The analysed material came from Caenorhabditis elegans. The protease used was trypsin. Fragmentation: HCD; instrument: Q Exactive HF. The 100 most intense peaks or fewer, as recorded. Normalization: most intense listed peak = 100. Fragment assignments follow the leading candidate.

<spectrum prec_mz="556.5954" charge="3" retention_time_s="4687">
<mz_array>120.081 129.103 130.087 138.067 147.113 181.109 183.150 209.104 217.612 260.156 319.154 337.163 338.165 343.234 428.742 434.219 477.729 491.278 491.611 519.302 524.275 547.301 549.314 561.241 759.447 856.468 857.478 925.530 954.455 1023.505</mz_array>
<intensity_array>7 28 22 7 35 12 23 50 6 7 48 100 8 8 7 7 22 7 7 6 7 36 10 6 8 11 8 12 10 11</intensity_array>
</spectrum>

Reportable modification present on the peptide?
Yes. The peptide carries the following: phosphorylation on S7 and phosphorylation on S11.

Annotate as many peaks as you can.
y1	147.11
y3	343.23
y9++	561.24
b2	209.10
b3	337.16
b4	434.22
b4++	217.61
b5	547.30
y1-H2O	129.10
y1-NH3	130.09
y5-H3PO4	549.31
y7-H3PO4	759.45
y9-H3PO4	1023.51
b3-H2O	319.15
a2	181.11
a5	519.30
b3 isotope	338.17

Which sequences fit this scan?
1. HAQPLPS[+79.9663]PLHS[+79.9663]PVK [0.99]

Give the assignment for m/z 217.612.
The peak at m/z 217.612 belongs to b4++, i.e. the first 4 residues (HAQP), charge 2+.

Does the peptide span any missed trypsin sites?
No missed sites.

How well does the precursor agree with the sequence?
Taking 556.5951 as the calculated m/z, the error equals +0.6 ppm.